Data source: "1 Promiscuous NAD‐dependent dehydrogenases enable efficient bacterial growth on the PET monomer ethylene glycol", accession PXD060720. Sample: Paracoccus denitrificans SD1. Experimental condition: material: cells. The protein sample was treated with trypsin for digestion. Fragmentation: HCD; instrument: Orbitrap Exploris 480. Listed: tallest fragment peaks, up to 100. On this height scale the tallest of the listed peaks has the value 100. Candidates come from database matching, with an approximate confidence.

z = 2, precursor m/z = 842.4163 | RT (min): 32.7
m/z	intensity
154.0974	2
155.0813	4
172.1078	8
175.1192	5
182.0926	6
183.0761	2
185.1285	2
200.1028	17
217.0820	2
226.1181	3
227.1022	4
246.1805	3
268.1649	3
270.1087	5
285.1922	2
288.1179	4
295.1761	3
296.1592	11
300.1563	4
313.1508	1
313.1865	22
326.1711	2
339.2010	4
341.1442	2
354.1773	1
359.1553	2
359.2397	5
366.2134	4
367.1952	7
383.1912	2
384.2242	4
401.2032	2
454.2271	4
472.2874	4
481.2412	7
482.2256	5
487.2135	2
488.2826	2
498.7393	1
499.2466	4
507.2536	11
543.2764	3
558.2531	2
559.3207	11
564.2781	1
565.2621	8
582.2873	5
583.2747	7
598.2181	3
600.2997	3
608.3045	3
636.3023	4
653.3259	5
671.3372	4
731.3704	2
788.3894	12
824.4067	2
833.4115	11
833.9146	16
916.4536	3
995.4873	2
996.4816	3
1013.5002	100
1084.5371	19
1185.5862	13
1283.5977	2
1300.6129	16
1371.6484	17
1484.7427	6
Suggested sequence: QALADTAPQGGDAEALR
Est. probability: 99%
Formula: C69H114N22O27
Precursor error: -2.6 ppm
Intensity explained: 87%
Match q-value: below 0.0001
From protein: Phage tail protein (Pden_1996, A1B3J4)
Species: Paracoccus denitrificans
Observed mass: 1682.818 Da
Order not shown by the fragments: Q1-A2, G11-D12, A15-L16
Peak labels: 1013.50 y10 | 313.19 b3 | 1084.54 y11 | 1371.65 y14 | 200.10 b2 | 833.91 precursor-H2O^2 13C | 1300.61 y13 | 1185.59 y12 | 788.39 y8 | 833.41 precursor-H2O^2 | 296.16 b3-NH3 | 507.25 y10^2 | 559.32 y5 | 172.11 a2 | 481.24 b5-H2O | 583.27 b6-NH3 | 367.20 b4-NH3 | 1484.74 y15 | 182.09 b2-H2O | 582.29 b6-H2O | 359.24 y3 | 653.33 b7-H2O | 175.12 y1 | 482.23 b5-NH3 | 270.11 int ADT-H2O | 671.34 b7 | 300.16 int LAD | 366.21 b4-H2O | 288.12 int ADT | 384.22 b4 | 499.25 b5 | 996.48 y10-NH3 | 295.18 b3-H2O | 916.45 y9 | 226.12 int PQ | 600.30 b6 | 731.37 y7 | 185.13 int AL | 285.19 a3 | 183.08 b2-NH3 | 359.16 int ADTA | 401.20 int LADT | 1283.60 y13-NH3 | 995.49 y10-H2O | 217.08 int DT | 488.28 y4 | 498.74 y10-NH3^2 | 354.18 int APQG